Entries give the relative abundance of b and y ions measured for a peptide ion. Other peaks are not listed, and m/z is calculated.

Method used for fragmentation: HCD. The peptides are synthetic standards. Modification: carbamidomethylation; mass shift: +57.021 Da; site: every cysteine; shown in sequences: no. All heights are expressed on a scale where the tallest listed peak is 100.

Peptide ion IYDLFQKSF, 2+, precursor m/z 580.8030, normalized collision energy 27
<peaks>
166.086  16% <y1>
253.118  15% <y2>
277.155  39% <b2>
381.213  29% <y3>
385.216  1% <y6^2>
392.182  67% <b3>
454.747  1% <b7^2>
498.263  3% <b8^2>
505.266  8% <b4>
509.272  20% <y4>
524.261  5% <y8^2>
652.334  4% <b5>
656.340  43% <y5>
769.424  25% <y6>
780.393  5% <b6>
884.451  100% <y7>
908.488  2% <b7>
995.520  10% <b8>
1047.515  38% <y8>
</peaks>

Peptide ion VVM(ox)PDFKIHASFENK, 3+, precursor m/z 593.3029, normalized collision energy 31
<peaks>
131.081  1% <y2^2>
147.113  10% <y1>
199.144  51% <b2>
261.156  29% <y2>
346.180  28% <b3>
348.172  1% <y6^2>
390.198  3% <y3>
416.701  6% <y7^2>
473.243  3% <y8^2>
537.267  7% <y4>
558.259  1% <b5>
610.825  26% <y10^2>
624.299  13% <y5>
668.338  11% <y11^2>
694.855  2% <b12^2>
695.336  19% <y6>
705.328  1% <b6>
716.865  100% <y12^2>
759.376  8% <b13^2>
790.382  28% <y13^2>
816.398  2% <b14^2>
832.395  21% <y7>
839.917  3% <y14^2>
945.479  13% <y8>
1073.574  4% <y9>
1220.642  3% <y10>
1335.669  1% <y11>
1432.722  1% <y12>
</peaks>

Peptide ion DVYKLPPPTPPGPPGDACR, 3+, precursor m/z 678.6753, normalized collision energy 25
<peaks>
215.103  2% <b2>
386.674  3% <y7^2>
406.187  1% <y3>
407.229  2% <b7^2>
463.711  3% <y9^2>
506.261  3% <b4>
512.237  100% <y10^2>
619.345  8% <b5>
659.814  1% <y13^2>
708.340  4% <y14^2>
716.398  3% <b6>
772.341  4% <y7>
829.362  2% <y8>
926.415  13% <y9>
1011.551  19% <b9>
1023.468  4% <y10>
</peaks>

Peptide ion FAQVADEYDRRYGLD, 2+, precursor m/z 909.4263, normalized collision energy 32
<peaks>
219.113  16% <b2>
347.171  56% <b3>
446.240  12% <b4>
517.277  8% <b5>
529.257  12% <y8^2>
593.778  100% <y9^2>
623.315  6% <y5>
632.304  7% <b6>
651.291  10% <y10^2>
676.323  11% <b11^2>
686.810  5% <y11^2>
736.344  10% <y12^2>
779.416  48% <y6>
786.365  11% <b13^2>
800.374  9% <y13^2>
835.892  6% <y14^2>
842.908  28% <b14^2>
1039.437  11% <b9>
1057.506  5% <y8>
</peaks>

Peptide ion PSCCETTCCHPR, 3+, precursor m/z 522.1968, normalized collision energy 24
<peaks>
185.092  23% <b2>
272.172  57% <y2>
365.150  13% <y5^2>
409.231  16% <y3>
466.197  21% <y7^2>
530.719  13% <y8^2>
569.261  42% <y4>
610.734  26% <y9^2>
647.209  30% <b10^2>
690.749  59% <y10^2>
729.292  27% <y5>
734.265  100% <y11^2>
830.340  14% <y6>
</peaks>

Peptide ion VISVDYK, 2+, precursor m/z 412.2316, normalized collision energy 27
<peaks>
147.113  31% <y1>
213.160  17% <b2>
310.176  29% <y2>
425.203  13% <y3>
524.271  7% <y4>
611.304  100% <y5>
724.388  18% <y6>
</peaks>

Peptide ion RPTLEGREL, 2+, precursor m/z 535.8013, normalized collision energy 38
<peaks>
132.102  19% <y1>
254.161  12% <b2>
261.145  3% <y2>
355.209  6% <b3>
405.733  41% <b7^2>
417.246  2% <y3>
457.751  17% <y8^2>
468.293  19% <b4>
470.254  35% <b8^2>
474.267  53% <y4>
597.336  49% <b5>
603.310  19% <y5>
654.357  28% <b6>
716.394  27% <y6>
817.441  40% <y7>
914.494  100% <y8>
</peaks>

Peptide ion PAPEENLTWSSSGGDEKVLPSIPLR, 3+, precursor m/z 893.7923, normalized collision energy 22
<peaks>
169.097  3% <b2>
175.119  4% <y1>
341.716  12% <y6^2>
385.256  11% <y3>
398.258  4% <y7^2>
511.840  7% <y9^2>
576.361  11% <y10^2>
662.385  8% <y12^2>
682.425  70% <y6>
690.896  10% <y13^2>
751.362  6% <b7>
777.928  25% <y15^2>
821.444  59% <y16^2>
852.410  5% <b8>
914.484  75% <y17^2>
942.934  6% <b18^2>
965.007  100% <y18^2>
999.476  13% <b19^2>
1021.549  41% <y19^2>
1078.571  36% <y20^2>
1143.092  7% <y21^2>
</peaks>

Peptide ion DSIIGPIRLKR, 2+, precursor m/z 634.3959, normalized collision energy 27
<peaks>
175.119  49% <y1>
203.066  2% <b2>
316.150  6% <b3>
420.282  5% <y7^2>
476.824  4% <y8^2>
533.366  1% <y9^2>
576.882  100% <y10^2>
839.557  3% <y7>
1093.673  25% <b10>
</peaks>